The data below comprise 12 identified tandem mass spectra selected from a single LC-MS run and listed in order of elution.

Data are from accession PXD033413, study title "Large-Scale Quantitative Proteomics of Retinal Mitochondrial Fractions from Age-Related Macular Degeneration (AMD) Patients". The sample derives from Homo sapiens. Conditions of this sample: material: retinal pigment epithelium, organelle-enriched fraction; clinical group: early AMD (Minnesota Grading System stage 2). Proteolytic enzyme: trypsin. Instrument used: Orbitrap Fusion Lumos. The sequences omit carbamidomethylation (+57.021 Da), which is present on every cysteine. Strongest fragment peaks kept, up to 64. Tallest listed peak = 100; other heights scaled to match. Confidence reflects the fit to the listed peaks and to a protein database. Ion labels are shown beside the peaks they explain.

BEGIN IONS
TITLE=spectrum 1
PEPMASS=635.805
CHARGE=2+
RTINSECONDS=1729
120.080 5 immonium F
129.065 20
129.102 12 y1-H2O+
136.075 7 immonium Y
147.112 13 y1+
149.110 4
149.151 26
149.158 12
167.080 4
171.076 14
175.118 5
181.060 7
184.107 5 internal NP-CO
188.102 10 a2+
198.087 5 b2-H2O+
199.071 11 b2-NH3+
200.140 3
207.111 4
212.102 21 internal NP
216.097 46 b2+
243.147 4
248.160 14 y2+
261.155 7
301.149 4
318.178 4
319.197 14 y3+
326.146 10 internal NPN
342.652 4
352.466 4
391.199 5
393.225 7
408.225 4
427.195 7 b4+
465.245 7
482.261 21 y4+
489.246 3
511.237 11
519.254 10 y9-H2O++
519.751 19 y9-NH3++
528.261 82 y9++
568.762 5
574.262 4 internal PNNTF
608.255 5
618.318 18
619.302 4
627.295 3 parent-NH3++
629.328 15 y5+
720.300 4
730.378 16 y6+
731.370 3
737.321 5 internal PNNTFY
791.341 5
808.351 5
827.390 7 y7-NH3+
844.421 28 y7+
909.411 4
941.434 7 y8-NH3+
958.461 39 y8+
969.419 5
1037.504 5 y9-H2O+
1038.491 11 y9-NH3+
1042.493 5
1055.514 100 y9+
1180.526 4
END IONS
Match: TNPNNTFYATK [0.99]
Intensity explained: 71%; Cleavages seen: 9 of 10; Protein's organism: Homo sapiens; Residues whose order the peaks leave open: T1-N2

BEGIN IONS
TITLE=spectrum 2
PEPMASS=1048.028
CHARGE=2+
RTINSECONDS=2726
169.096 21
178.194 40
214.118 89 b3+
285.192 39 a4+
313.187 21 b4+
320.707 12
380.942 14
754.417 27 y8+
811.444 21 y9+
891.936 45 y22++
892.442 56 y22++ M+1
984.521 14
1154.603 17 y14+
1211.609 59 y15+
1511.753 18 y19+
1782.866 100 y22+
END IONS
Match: AAAVPSSGSGVGGGGTAGPGTGGLPR [0.90]
Intensity explained: 83%; Cleavages seen: 7 of 25; Protein's organism: Homo sapiens; Residues whose order the peaks leave open: P5-S7, G8-V11, G13-A17, P19-R26

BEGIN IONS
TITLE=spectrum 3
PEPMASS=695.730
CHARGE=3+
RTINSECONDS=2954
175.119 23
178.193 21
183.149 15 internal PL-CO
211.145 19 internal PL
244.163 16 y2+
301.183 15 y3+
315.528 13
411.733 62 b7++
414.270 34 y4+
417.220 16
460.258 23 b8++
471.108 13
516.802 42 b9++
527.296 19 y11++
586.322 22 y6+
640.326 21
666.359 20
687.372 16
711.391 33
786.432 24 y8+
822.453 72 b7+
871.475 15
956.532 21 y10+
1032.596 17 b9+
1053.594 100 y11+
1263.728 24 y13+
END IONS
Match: REIGTHKPLPGITVGDIGPK [0.90]
Intensity explained: 73%; Cleavages seen: 9 of 19; Protein's organism: Homo sapiens; Residues whose order the peaks leave open: R1-K7, G11-I12, T13-V14, G15-D16, P19-K20

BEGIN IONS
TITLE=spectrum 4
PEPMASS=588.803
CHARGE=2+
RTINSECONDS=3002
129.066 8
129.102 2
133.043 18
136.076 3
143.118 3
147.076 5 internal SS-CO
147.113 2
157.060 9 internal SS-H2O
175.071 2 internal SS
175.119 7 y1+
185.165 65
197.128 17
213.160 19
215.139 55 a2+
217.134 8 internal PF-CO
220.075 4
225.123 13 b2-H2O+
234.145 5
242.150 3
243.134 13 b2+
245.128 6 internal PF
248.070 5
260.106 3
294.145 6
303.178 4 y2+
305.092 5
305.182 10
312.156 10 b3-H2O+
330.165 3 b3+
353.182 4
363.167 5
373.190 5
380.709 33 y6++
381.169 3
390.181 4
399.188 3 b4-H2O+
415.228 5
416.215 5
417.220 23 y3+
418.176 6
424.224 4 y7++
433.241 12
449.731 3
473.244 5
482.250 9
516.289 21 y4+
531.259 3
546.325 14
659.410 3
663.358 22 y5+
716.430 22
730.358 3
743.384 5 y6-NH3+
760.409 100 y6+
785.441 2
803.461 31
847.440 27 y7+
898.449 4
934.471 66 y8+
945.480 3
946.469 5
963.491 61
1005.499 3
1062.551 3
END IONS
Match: ELSSPFVNQR [0.99]
Intensity explained: 52%; Cleavages seen: 8 of 9; Protein's organism: Homo sapiens; Residues whose order the peaks leave open: E1-L2

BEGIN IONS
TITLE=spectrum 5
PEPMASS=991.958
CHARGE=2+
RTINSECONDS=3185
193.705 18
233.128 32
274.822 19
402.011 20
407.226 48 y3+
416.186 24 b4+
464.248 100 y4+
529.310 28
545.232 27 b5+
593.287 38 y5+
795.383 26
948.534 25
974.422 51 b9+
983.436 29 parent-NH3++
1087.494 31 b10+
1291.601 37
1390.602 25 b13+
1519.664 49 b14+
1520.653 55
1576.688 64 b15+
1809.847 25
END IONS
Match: SGRDENSVELTMAEGPYK [0.90]
Intensity explained: 63%; Cleavages seen: 7 of 17; Protein's organism: Homo sapiens; Residues whose order the peaks leave open: S1-D4, N6-E9, T11-A13, P16-K18

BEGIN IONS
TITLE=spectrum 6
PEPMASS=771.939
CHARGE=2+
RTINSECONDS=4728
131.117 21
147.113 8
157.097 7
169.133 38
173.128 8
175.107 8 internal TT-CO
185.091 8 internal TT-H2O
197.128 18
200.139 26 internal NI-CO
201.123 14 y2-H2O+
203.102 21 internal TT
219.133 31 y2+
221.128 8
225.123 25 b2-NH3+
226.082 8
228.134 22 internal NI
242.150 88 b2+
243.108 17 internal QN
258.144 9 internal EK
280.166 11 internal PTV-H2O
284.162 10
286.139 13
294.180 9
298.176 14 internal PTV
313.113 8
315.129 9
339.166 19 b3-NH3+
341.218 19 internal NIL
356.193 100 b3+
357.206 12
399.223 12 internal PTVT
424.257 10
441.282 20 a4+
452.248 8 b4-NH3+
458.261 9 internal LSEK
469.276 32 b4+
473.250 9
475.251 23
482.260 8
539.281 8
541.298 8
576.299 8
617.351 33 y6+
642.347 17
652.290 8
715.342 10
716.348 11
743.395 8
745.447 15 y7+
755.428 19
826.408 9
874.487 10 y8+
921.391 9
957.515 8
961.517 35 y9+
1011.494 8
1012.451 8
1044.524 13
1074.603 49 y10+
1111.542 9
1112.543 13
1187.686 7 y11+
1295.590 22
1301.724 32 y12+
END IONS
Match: IQNILSEKPTVTTV [0.99]
Intensity explained: 62%; Cleavages seen: 8 of 13; Protein's organism: Homo sapiens; Residues whose order the peaks leave open: I1-Q2, P9-T12, T13-V14

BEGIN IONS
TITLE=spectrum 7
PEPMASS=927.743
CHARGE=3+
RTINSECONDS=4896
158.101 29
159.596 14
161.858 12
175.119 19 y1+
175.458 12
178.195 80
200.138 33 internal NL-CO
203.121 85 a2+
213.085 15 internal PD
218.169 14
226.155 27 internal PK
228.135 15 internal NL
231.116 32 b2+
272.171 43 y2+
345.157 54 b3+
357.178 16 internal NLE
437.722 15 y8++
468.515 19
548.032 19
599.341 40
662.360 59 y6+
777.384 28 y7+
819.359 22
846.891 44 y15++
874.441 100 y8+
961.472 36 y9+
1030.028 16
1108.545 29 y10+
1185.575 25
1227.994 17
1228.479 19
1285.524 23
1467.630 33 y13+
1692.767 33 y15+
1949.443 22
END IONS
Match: MVNLEDEEEPKDEDFSPDGGYIPR [0.90]
Intensity explained: 65%; Cleavages seen: 11 of 23; Protein's organism: Homo sapiens; Residues whose order the peaks leave open: M1-V2, L4-E9, P10-K11, D12-D14, G19-I22

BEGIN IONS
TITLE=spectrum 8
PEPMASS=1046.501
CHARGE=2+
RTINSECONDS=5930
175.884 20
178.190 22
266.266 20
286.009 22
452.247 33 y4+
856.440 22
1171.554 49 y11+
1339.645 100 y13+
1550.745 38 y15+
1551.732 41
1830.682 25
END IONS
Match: ALQDNPNPAGEESGFLSFAK [0.90]
Intensity explained: 56%; Cleavages seen: 4 of 19; Protein's organism: Homo sapiens; Residues whose order the peaks leave open: A1-N5, P6-N7, P8-A9, G10-L16, S17-K20

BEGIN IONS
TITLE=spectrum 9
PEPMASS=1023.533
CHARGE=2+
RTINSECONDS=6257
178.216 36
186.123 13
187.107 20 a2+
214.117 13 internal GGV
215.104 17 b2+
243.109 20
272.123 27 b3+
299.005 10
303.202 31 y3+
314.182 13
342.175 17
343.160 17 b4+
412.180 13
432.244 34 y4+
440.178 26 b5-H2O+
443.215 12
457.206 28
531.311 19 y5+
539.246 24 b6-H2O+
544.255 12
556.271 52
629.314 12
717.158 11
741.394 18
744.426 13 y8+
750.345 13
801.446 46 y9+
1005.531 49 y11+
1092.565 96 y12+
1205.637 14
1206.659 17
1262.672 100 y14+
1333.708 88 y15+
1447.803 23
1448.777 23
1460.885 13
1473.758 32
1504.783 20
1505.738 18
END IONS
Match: DVGAN[Deamidated]VRAGISGFGGGVVEGVK [0.90]
Intensity explained: 58%; Cleavages seen: 12 of 21; Protein's organism: Homo sapiens; Residues whose order the peaks leave open: D1-V2, N5-R7, G9-I10, G12-F13, G15-V17, G20-K22

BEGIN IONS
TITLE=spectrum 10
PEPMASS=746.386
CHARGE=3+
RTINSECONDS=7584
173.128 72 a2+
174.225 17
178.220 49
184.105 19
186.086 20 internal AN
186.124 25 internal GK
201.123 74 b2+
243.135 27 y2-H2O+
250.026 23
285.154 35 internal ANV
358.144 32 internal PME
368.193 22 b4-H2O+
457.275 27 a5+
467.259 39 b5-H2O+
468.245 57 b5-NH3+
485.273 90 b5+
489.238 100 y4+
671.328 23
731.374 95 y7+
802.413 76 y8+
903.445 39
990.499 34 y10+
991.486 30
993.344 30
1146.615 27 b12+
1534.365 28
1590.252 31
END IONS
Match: SLANVILGGYGTTSTAGGKPMEI [0.90]
Intensity explained: 75%; Cleavages seen: 7 of 22; Protein's organism: Homo sapiens; Residues whose order the peaks leave open: S1-L2, A3-V5, I6-T12, S14-T15, G17-K19, P20-I23

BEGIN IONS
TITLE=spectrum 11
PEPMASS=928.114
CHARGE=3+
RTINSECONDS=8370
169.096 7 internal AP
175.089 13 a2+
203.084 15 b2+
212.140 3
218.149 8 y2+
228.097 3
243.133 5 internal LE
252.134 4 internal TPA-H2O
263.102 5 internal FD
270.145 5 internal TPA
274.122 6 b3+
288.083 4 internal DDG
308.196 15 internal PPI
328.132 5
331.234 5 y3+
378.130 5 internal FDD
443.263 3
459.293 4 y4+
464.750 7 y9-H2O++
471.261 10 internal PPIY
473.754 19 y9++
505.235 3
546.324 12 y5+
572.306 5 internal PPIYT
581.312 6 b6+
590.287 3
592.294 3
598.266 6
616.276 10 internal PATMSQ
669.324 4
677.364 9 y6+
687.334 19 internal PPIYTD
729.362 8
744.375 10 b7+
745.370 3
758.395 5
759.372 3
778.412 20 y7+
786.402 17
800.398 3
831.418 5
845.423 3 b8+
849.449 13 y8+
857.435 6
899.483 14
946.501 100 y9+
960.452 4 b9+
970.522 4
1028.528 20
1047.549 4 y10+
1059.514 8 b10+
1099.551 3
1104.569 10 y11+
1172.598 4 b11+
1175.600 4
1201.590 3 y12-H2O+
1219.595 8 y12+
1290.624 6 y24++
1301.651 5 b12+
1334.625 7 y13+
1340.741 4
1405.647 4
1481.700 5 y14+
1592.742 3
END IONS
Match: AMAPPIYTDVLEFDDGTPATMSQIAK [0.99]
Intensity explained: 74%; Cleavages seen: 21 of 25; Protein's organism: Homo sapiens; Residues whose order the peaks leave open: A1-M2, P4-I6, A25-K26

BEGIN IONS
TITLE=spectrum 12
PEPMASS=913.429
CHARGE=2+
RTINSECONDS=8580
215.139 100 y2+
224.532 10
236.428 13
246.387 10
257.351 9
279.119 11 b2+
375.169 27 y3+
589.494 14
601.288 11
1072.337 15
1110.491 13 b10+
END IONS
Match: MFMSELSGNIIDICPV [0.90]
Intensity explained: 65%; Cleavages seen: 4 of 15; Protein's organism: Homo sapiens; Residues whose order the peaks leave open: M1-F2, M3-I10, I11-I13, P15-V16